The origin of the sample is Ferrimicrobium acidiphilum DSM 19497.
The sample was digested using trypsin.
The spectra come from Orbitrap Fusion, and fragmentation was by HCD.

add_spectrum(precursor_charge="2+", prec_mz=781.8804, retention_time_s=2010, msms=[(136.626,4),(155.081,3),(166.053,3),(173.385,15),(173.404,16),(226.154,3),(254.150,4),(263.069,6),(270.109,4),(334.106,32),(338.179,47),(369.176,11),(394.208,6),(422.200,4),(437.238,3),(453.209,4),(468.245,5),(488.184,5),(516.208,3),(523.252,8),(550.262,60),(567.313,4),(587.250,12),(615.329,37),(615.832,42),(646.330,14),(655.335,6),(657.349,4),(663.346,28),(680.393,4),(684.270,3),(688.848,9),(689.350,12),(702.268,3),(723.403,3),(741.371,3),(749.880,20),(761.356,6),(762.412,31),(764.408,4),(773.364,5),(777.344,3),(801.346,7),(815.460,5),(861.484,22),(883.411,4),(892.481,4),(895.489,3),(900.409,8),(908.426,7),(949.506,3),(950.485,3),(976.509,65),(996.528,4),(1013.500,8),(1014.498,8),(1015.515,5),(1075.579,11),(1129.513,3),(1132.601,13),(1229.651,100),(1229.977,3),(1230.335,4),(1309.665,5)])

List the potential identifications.
  ADM[Oxidation]PGVDVVLPDYR, probability 0.99

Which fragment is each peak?
155.08 -> int(PG), 254.15 -> int(PGV), 263.07 -> int(DM[Oxidation]), 270.11 -> b3-CH4SO, 334.11 -> b3, 338.18 -> y2, 369.18 -> int(PGVD), 453.21 -> y3, 468.25 -> int(PGVDV), 488.18 -> b5, 523.25 -> b6-CH4SO, 550.26 -> y4, 567.31 -> int(PGVDVV), 587.25 -> b6, 615.33 -> y11++, 615.83 -> y11++ 13C, 663.35 -> y5, 684.27 -> b7-H2O, 688.85 -> y12++, 689.35 -> y12++ 13C, 749.88 -> prec-CH4SO++, 762.41 -> y6, 773.36 -> prec-NH3++, 801.35 -> b8, 861.48 -> y7, 900.41 -> b9, 976.51 -> y8, 1013.50 -> b10, 1014.50 -> b10 13C, 1075.58 -> y9, 1132.60 -> y10, 1229.65 -> y11

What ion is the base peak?
m/z 1229.651, ion y11, the last 11 residues (PGVDVVLPDYR), charge 1+.

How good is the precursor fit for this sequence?
The expected m/z is 781.8796, making the error +1.0 ppm.

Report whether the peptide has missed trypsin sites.
It has none.

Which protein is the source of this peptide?
Ribonuclease J 1 (rnjA, A0A0D8FVU2), residues 47 to 60.